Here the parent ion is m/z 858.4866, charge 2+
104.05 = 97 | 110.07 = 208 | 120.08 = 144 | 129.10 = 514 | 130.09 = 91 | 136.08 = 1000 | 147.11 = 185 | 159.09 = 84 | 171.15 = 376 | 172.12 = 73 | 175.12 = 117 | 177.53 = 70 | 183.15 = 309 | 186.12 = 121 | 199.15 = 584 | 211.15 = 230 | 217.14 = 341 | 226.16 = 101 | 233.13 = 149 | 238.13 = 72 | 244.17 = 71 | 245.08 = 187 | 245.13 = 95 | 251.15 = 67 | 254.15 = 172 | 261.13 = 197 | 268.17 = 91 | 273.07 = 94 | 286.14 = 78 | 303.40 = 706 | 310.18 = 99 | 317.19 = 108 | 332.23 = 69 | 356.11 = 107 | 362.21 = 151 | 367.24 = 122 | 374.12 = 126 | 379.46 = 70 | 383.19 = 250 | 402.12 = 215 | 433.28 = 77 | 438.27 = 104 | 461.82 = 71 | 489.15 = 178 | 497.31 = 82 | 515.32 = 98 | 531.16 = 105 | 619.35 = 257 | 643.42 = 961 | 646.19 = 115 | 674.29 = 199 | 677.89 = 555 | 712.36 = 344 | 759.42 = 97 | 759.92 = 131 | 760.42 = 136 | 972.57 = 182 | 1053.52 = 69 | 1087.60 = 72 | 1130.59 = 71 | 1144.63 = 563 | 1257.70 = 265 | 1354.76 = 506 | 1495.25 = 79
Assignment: VVYPLGDITDPLTGKK (near certain)
Error: +4.7 ppm
Bond coverage: 10 of 15
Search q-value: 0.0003
Protein match: GEO07594p1 (mRpS17, Q9W199)
Protein positions: 79-94
Species: Drosophila melanogaster
Residues whose order the peaks leave open: I8-D10, P11-L12, G14-K15
What each peak is: y1 147.11, y3 332.23, y4 433.28, y6 643.42, y9 972.57, y10 1087.60, y11 1144.63, y12 1257.70, y13 1354.76, y13 2+ 677.89, y14 2+ 759.42, b2 199.15, b3 362.21, y1-H2O 129.10, y1-NH3 130.09, a2 171.15, PL-CO internal 183.15, GK internal 186.12, PL internal 211.15, YP-CO internal 233.13, YP internal 261.13, PLG internal 268.17, LGD internal 286.14, PLGD internal 383.19, PLTGK internal 497.31, imm(Y) 136.08, y14 2+ M+1 759.92, y14 2+ M+2 760.42

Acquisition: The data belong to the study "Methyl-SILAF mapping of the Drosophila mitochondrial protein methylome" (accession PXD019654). Material from Drosophila melanogaster was analysed. Protease for the digest: trypsin. Fragmentation was done with HCD.